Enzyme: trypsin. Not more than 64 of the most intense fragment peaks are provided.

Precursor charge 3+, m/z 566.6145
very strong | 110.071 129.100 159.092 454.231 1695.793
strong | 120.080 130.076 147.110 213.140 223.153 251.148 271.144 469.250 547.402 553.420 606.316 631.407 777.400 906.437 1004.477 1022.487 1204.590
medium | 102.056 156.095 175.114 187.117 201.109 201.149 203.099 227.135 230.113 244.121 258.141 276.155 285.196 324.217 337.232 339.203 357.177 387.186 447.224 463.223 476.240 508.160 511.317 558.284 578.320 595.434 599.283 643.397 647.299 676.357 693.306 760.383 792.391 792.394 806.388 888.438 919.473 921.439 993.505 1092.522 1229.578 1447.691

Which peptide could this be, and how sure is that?
HLFAHWETLSAEEK
Probability correct: 0.99
Lower-ranked matches: none found

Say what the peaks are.
110.071: imm H | 159.092: imm W | 606.316: b5 | 120.080: imm F | 147.110: y1 | 223.153: a2 | 251.148: b2 | 906.437: y8 | 777.400: y7 | 469.250: b4 | 1204.590: b10-H2O | 1004.477: b8-H2O | 1022.487: b8 | 102.056: imm E | 258.141: y2-H2O | 921.439: b7 | 578.320: a5 | 1092.522: y9 | 676.357: y6 | 792.394: b6 | 276.155: y2 | 203.099: y3^2+ | 1229.578: y10 | 888.438: y8-H2O | 476.240: y4 | 760.383: y7-NH3 | 1447.691: y12 | 387.186: y3-H2O

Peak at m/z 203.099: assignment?
m/z: 203.099 | Ion: y3^2+ | Description: the last 3 residues (EEK), charge 2+